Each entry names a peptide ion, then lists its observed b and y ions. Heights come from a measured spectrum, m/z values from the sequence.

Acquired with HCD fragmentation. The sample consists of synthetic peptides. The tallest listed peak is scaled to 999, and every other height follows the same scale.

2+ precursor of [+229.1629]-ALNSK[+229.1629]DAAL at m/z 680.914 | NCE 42
> mz = 132.102 | intensity = 40 | label = y1
> mz = 301.207 | intensity = 629 | label = b1
> mz = 414.291 | intensity = 230 | label = b2
> mz = 486.816 | intensity = 100 | label = b5^2
> mz = 528.334 | intensity = 270 | label = b3
> mz = 544.329 | intensity = 999 | label = b6^2
> mz = 579.848 | intensity = 230 | label = b7^2
> mz = 615.366 | intensity = 270 | label = b4
> mz = 746.461 | intensity = 50 | label = y5
> mz = 833.493 | intensity = 110 | label = y6
> mz = 947.536 | intensity = 140 | label = y7
> mz = 1060.620 | intensity = 80 | label = y8

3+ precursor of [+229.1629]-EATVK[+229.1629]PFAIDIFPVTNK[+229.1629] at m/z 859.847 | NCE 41
> mz = 359.213 | intensity = 170 | label = b1
> mz = 376.276 | intensity = 220 | label = y1
> mz = 394.247 | intensity = 20 | label = y5^2
> mz = 430.250 | intensity = 130 | label = b2
> mz = 490.319 | intensity = 190 | label = y2
> mz = 494.316 | intensity = 350 | label = b5^2
> mz = 531.298 | intensity = 230 | label = b3
> mz = 542.842 | intensity = 30 | label = b6^2
> mz = 591.366 | intensity = 380 | label = y3
> mz = 616.376 | intensity = 280 | label = b7^2
> mz = 630.366 | intensity = 200 | label = b4
> mz = 651.895 | intensity = 270 | label = b8^2
> mz = 690.435 | intensity = 100 | label = y4
> mz = 708.437 | intensity = 80 | label = b9^2
> mz = 765.950 | intensity = 999 | label = b10^2
> mz = 787.488 | intensity = 539 | label = y5
> mz = 822.492 | intensity = 70 | label = b11^2
> mz = 896.026 | intensity = 30 | label = b12^2
> mz = 934.556 | intensity = 140 | label = y6
> mz = 944.553 | intensity = 10 | label = b13^2
> mz = 987.624 | intensity = 120 | label = b5
> mz = 1047.640 | intensity = 60 | label = y7
> mz = 1074.645 | intensity = 30 | label = y15^2
> mz = 1162.667 | intensity = 40 | label = y8
> mz = 1231.745 | intensity = 20 | label = b7
> mz = 1275.751 | intensity = 20 | label = y9
> mz = 1302.782 | intensity = 20 | label = b8
> mz = 1530.893 | intensity = 40 | label = b10
> mz = 1590.909 | intensity = 10 | label = y12

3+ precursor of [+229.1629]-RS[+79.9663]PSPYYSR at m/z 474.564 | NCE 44
> mz = 175.119 | intensity = 999 | label = y1
> mz = 193.639 | intensity = 779 | label = b1^2
> mz = 262.151 | intensity = 160 | label = y2
> mz = 277.138 | intensity = 290 | label = b2^2
> mz = 343.169 | intensity = 90 | label = y5^2
> mz = 386.271 | intensity = 100 | label = b1
> mz = 425.214 | intensity = 340 | label = y3
> mz = 588.278 | intensity = 410 | label = y4
> mz = 685.330 | intensity = 739 | label = y5
> mz = 772.362 | intensity = 120 | label = y6
> mz = 869.415 | intensity = 210 | label = y7

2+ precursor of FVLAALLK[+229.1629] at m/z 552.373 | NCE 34
> mz = 247.144 | intensity = 689 | label = b2
> mz = 360.228 | intensity = 110 | label = b3
> mz = 376.276 | intensity = 729 | label = y1
> mz = 431.265 | intensity = 100 | label = b4
> mz = 489.360 | intensity = 999 | label = y2
> mz = 502.302 | intensity = 150 | label = b5
> mz = 602.444 | intensity = 529 | label = y3
> mz = 673.481 | intensity = 829 | label = y4
> mz = 744.518 | intensity = 589 | label = y5
> mz = 857.602 | intensity = 110 | label = y6

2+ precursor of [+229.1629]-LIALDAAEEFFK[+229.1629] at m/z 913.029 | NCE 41
> mz = 343.254 | intensity = 999 | label = b1
> mz = 376.276 | intensity = 380 | label = y1
> mz = 456.338 | intensity = 589 | label = b2
> mz = 523.344 | intensity = 270 | label = y2
> mz = 527.375 | intensity = 490 | label = b3
> mz = 640.460 | intensity = 140 | label = b4
> mz = 670.413 | intensity = 190 | label = y3
> mz = 755.486 | intensity = 440 | label = b5
> mz = 799.455 | intensity = 100 | label = y4
> mz = 826.524 | intensity = 150 | label = b6
> mz = 897.561 | intensity = 90 | label = b7
> mz = 928.498 | intensity = 60 | label = y5
> mz = 999.535 | intensity = 60 | label = y6
> mz = 1026.603 | intensity = 80 | label = b8
> mz = 1070.572 | intensity = 90 | label = y7
> mz = 1155.646 | intensity = 60 | label = b9
> mz = 1185.599 | intensity = 50 | label = y8
> mz = 1298.683 | intensity = 30 | label = y9
> mz = 1302.714 | intensity = 20 | label = b10
> mz = 1369.720 | intensity = 40 | label = y10
> mz = 1482.804 | intensity = 20 | label = y11

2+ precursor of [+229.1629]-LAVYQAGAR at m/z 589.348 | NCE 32
> mz = 175.119 | intensity = 719 | label = y1
> mz = 246.156 | intensity = 20 | label = y2
> mz = 303.178 | intensity = 70 | label = y3
> mz = 343.254 | intensity = 649 | label = b1
> mz = 374.215 | intensity = 100 | label = y4
> mz = 414.291 | intensity = 500 | label = b2
> mz = 502.273 | intensity = 120 | label = y5
> mz = 513.360 | intensity = 649 | label = b3
> mz = 665.337 | intensity = 340 | label = y6
> mz = 676.423 | intensity = 410 | label = b4
> mz = 764.405 | intensity = 330 | label = y7
> mz = 804.482 | intensity = 430 | label = b5
> mz = 835.442 | intensity = 999 | label = y8
> mz = 875.519 | intensity = 250 | label = b6
> mz = 932.540 | intensity = 260 | label = b7
> mz = 1003.577 | intensity = 270 | label = b8

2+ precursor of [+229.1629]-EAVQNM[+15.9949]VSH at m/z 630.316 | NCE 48
> mz = 156.077 | intensity = 999 | label = y1
> mz = 243.109 | intensity = 400 | label = y2
> mz = 342.177 | intensity = 30 | label = y3
> mz = 359.213 | intensity = 380 | label = b1
> mz = 430.250 | intensity = 959 | label = b2
> mz = 529.318 | intensity = 949 | label = b3
> mz = 657.377 | intensity = 779 | label = b4
> mz = 771.420 | intensity = 659 | label = b5
> mz = 918.455 | intensity = 20 | label = b6